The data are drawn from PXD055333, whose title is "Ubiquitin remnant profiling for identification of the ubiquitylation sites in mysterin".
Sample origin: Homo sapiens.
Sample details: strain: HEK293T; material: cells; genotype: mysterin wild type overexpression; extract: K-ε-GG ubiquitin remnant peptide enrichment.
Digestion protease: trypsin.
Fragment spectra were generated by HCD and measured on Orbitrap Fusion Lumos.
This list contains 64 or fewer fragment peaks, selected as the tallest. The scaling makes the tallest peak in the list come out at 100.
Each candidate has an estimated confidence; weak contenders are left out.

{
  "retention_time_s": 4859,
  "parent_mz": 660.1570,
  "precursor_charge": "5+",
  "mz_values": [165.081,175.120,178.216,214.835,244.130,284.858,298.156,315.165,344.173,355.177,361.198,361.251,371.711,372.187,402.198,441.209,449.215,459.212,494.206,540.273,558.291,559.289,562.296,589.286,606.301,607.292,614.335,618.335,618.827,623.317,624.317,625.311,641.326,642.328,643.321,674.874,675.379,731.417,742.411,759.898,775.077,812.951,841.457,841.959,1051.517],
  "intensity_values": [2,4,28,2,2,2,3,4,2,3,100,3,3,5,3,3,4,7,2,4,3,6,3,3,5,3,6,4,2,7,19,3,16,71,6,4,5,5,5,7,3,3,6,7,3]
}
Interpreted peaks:
y4	449.215
y16 3+	558.291
y5	562.296
b10 2+	618.335
b11 2+	674.874
y6	675.379
b12 2+	731.417
y14 2+	759.898
b13 2+	812.951
b14 2+	841.457
b14 2+ M+1	841.959
Candidates:
* FINEDRLPHLLLYGPPGTGK[GG]TSTILAC[Carbamidomethyl]AK: 0.85
Modified residues: a diglycine remnant of ubiquitin on K20 and carbamidomethylation on C27 | Chemical formula: C148H238N40O43S | Calculated monoisotopic mass: 3295.7387 Da | Error: +3.0 ppm | Intensity explained: 13% | Species: Homo sapiens | Order taken from the database: F1-L10, P16-T23, A26-K29